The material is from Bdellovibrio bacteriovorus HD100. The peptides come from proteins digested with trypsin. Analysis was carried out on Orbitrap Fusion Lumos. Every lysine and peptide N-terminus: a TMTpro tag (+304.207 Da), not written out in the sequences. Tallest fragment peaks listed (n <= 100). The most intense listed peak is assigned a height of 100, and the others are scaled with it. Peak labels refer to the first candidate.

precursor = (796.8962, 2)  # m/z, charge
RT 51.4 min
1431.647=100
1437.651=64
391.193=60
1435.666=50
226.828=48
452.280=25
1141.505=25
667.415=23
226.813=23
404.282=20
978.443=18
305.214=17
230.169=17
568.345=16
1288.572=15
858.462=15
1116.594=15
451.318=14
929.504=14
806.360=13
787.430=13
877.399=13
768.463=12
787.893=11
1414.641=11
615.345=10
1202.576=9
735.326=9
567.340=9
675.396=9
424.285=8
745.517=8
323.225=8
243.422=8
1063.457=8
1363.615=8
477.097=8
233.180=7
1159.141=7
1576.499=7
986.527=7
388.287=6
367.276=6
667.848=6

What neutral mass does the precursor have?
1591.778 Da, the result of (m/z minus 1.00728) times 2.

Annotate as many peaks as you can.
391.19 is y3 +SER, 735.33 is y7, 806.36 is y8 +A, 877.40 is y9 +A, 978.44 is y10 +T, 1141.51 is y11 +Y, 452.28 is b1 +F, 615.35 is b2 +Y, 787.43 is b4 +TA, 858.46 is b5 +A, 929.50 is b6 +A, 986.53 is b7 +G, 424.29 is a1, 787.89 is prec-H2O++, 305.21 is whole tag

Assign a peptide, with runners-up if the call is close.
- FYTAAAGTDSER | 0.99

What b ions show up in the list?
b1, b2, b4, b5, b6 and b7.

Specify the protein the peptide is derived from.
Cell wall surface anchor family protein (Bd1334, Q6MNC5), residues 834 to 845.

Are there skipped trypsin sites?
None.